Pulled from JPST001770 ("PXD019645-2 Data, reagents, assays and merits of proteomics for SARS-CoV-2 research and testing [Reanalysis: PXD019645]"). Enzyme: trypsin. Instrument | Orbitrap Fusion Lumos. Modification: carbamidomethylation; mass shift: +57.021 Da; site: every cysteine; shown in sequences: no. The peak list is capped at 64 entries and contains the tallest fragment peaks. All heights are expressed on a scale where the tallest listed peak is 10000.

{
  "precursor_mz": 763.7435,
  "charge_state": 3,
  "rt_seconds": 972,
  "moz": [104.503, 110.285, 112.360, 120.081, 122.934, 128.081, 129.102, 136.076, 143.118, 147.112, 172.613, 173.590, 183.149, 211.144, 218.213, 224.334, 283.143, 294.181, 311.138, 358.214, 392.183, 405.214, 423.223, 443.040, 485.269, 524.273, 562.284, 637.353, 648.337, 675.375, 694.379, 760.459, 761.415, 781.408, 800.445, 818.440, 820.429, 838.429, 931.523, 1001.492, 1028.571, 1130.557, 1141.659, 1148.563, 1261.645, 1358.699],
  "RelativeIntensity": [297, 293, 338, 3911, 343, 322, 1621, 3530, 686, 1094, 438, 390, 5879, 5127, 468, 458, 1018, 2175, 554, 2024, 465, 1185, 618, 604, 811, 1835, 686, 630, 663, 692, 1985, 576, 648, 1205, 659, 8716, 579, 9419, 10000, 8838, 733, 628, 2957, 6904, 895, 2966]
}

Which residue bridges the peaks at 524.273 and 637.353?
It works out to 113.080, which fits leucine or isoleucine (L/I) (residue mass 113.084).

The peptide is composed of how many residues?
20 residues.

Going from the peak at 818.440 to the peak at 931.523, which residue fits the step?
Peak-to-peak difference 113.083; matches leucine or isoleucine (L/I), residue mass 113.084.

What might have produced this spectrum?
KQLDYLGIPLFYGSGLTEFK - 99%

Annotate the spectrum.
120.081 is b2-H2O^2+, 129.102 is y1-H2O, 136.076 is immonium Y, 147.112 is y1, 183.149 is internal-IP-CO, 211.144 is internal-IP, 283.143 is internal-FY-CO, 294.181 is y2, 311.138 is internal-FY, 358.214 is internal-PLF, 392.183 is internal-LDY, 405.214 is y3-H2O, 423.223 is y3, 485.269 is b4, 524.273 is y4, 637.353 is y5, 648.337 is b5, 694.379 is y6, 761.415 is b6, 781.408 is y7, 818.440 is b7, 820.429 is y8-H2O, 838.429 is y8, 931.523 is b8, 1001.492 is y9, 1028.571 is b9, 1130.557 is y10-H2O, 1141.659 is b10, 1148.563 is y10, 1261.645 is y11, 1358.699 is y12

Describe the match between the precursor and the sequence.
Against the calculated m/z of 763.7437, the error is -0.3 ppm.

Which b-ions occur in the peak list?
b4, b5, b6, b7, b8, b9 and b10.